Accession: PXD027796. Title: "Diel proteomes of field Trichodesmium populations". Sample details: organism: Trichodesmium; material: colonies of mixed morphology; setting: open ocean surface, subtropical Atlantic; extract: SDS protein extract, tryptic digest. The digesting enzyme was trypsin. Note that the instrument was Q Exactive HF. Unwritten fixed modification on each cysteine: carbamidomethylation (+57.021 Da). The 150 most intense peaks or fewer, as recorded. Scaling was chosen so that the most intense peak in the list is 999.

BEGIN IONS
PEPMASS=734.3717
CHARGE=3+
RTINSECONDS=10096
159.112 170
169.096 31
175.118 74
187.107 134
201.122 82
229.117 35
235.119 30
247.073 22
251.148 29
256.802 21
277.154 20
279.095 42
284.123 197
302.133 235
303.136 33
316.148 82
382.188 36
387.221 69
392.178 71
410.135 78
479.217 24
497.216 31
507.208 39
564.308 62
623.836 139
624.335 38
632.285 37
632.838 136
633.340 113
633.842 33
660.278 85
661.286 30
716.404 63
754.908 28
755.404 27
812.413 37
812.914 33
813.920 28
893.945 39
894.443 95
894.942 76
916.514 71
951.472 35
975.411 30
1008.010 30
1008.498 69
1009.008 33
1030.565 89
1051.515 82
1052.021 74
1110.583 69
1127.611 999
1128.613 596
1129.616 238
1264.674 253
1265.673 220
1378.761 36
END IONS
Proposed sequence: VSDLYDMIHPNSLNNLTVR [0.99]
Matched intensity: 88%
Backbone bonds with an ion: 12 of 18
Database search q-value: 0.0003
Residues the ladder does not order: M7-I8, S12-L13, N14-V18
Ion assignments:
159.112  a2
169.096  b2-H2O
175.118  y1
187.107  b2
201.122  int SL
229.117  int DL
235.119  int HP
247.073  int DM
251.148  int IH
277.154  int LY
279.095  int YD
284.123  b3-H2O
302.133  b3
303.136  b3 13C
316.148  int SDL
382.188  int MIH
392.178  int DLY
410.135  int YDM
497.216  int DMIH
507.208  int DLYD
564.308  y10²⁺
623.836  y11-H2O²⁺
624.335  y11-H2O²⁺ 13C
632.838  y11²⁺
633.340  y11²⁺ 13C
633.842  y11²⁺ 13C2
716.404  y6
754.908  y13²⁺
755.404  y13²⁺ 13C
812.413  y14²⁺
812.914  y14²⁺ 13C
893.945  y15²⁺
916.514  y8
1008.010  y17²⁺
1030.565  y9
1051.515  y18²⁺
1052.021  y18²⁺ 13C
1110.583  y10-NH3
1127.611  y10
1128.613  y10 13C
1129.616  y10 13C2
1264.674  y11
1265.673  y11 13C